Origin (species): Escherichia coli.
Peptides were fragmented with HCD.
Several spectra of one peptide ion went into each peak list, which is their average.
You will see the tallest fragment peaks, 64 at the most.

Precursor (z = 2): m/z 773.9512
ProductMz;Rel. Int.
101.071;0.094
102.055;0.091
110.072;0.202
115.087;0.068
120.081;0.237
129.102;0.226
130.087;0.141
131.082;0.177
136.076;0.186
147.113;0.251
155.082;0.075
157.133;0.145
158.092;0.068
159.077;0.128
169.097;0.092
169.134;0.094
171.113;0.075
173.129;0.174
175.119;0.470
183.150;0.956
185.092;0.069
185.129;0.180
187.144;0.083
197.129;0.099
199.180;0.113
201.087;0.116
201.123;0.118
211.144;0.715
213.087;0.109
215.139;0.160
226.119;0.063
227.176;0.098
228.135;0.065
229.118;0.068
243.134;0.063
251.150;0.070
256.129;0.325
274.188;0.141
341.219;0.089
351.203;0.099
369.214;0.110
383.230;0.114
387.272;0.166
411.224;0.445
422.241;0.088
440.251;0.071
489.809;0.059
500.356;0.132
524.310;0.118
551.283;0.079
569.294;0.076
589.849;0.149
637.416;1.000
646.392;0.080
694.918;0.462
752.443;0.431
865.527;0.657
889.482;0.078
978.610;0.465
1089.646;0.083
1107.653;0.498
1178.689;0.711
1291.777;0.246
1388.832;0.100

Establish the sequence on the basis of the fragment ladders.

Since the precursor at m/z 773.9512 has charge 2+, its neutral mass is 1545.888 Da.

y-ion series, C-terminus onward, starting at 19.018 (water plus a proton):
y1 175.119: +156.101 = R
y2 274.188: +99.069 = V
y3 387.272: +113.084 = L/I
y4 500.356: +113.084 = L/I
y5 637.416: +137.060 = H
y6 752.443: +115.027 = D
y7 865.527: +113.084 = L/I
y8 978.610: +113.083 = L/I
y9 1107.653: +129.043 = E
y10 1178.689: +71.036 = A
y11 1291.777: +113.088 = L/I
y12 1388.832: +97.055 = P
Last y ion to MH+: 158.06 = maybe A + S, or G + T; order not shown

b series, N-terminal residue first, counted from a proton (1.007):
b2 159.077: +158.070 = maybe A + S, or G + T; order not shown
b3 256.129: +97.052 = P
b4 369.214: +113.085 = L/I
b5 440.251: +71.037 = A
b6 569.294: +129.043 = E

These steps get as far as [158.070 Da]PLAELLDHLLVR, leaving the gaps open. I and L are not distinguished.

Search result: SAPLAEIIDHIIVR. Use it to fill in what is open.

SA accounts for the 158.070 gap (calc. 158.069).
Its calculated mass is 1545.888 Da, and the precursor gives 1545.888.

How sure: very high
Interpreted peaks:
* 102.055 = E immonium
* 110.072 = H immonium
* 131.082 = a2
* 157.133 = int LA-CO
* 158.092 = y1-NH3
* 159.077 = b2
* 169.097 = int AP
* 175.119 = y1
* 183.150 = int PL-CO
* 185.129 = int LA
* 199.180 = int II-CO
* 201.087 = int AE
* 201.123 = int ID-CO
* 211.144 = int PL
* 215.139 = int EI-CO
* 227.176 = int II
* 228.135 = a3
* 229.118 = int ID
* 243.134 = int EI
* 251.150 = int HI
* 256.129 = b3
* 274.188 = y2
* 341.219 = a4
* 351.203 = b4-H2O
* 369.214 = b4
* 387.272 = y3
* 411.224 = int PLAE
* 422.241 = b5-H2O
* 440.251 = b5
* 489.809 = y8^2+
* 500.356 = y4
* 524.310 = int PLAEI
* 551.283 = b6-H2O
* 569.294 = b6
* 589.849 = y10^2+
* 637.416 = y5
* 646.392 = y11^2+
* 694.918 = y12^2+
* 752.443 = y6
* 865.527 = y7
* 978.610 = y8
* 1089.646 = y9-H2O
* 1107.653 = y9
* 1178.689 = y10
* 1291.777 = y11
* 1388.832 = y12